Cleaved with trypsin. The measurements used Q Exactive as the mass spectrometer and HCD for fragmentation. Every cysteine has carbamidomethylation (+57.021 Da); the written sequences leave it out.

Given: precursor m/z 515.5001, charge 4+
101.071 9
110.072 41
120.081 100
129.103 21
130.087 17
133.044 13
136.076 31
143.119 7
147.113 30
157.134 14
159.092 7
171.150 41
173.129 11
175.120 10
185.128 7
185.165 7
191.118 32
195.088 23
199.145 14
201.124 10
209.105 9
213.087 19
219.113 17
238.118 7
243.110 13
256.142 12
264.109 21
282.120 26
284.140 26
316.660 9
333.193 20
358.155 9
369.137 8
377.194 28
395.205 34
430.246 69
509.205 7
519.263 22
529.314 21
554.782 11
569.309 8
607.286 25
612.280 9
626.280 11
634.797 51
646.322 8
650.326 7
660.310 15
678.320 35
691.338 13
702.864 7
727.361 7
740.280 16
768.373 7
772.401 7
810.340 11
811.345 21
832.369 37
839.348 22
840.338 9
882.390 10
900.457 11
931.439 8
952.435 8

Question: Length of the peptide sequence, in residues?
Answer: Number of residues: 18.

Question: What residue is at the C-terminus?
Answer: K, lysine.

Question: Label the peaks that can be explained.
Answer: 147.113 [y1]; 333.193 [y2]; 430.246 [y3]; 529.314 [y4]; 772.401 [y6]; 900.457 [y7]; 519.263 [y8²⁺]; 554.782 [y9²⁺]; 634.797 [y10²⁺]; 691.338 [y11²⁺]; 195.088 [b2]; 282.120 [b3]; 395.205 [b4]; 607.286 [b6]; 678.320 [b7]; 129.103 [y1-H2O]; 130.087 [y1-NH3]; 626.280 [y10-NH3²⁺]; 264.109 [b3-H2O]; 377.194 [b4-H2O]; 660.310 [b7-H2O]; 650.326 [a7]; 157.134 [int(AL-CO)]; 173.129 [int(SL-CO)]; 185.128 [int(AL)]; 201.124 [int(SL)]; 209.105 [int(AH)]; 213.087 [int(PD)]; 284.140 [int(PW)]; 369.137 [int(CAH)]; 101.071 [Imm-Q]; 110.072 [Imm-H]; 133.044 [Imm-C(cam)]; 159.092 [Imm-W]

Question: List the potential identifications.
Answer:
#1 GHSLPDALCAHQQDVPWK - 0.99

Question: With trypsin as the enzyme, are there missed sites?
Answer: No site was missed.

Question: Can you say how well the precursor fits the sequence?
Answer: A theoretical m/z of 515.5008 puts the error at -1.4 ppm.

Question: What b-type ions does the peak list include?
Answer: b2, b3, b4, b6 and b7.

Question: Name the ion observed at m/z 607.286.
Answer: You are looking at b6 at m/z 607.286, which corresponds to the first 6 residues (GHSLPD), charge 1+.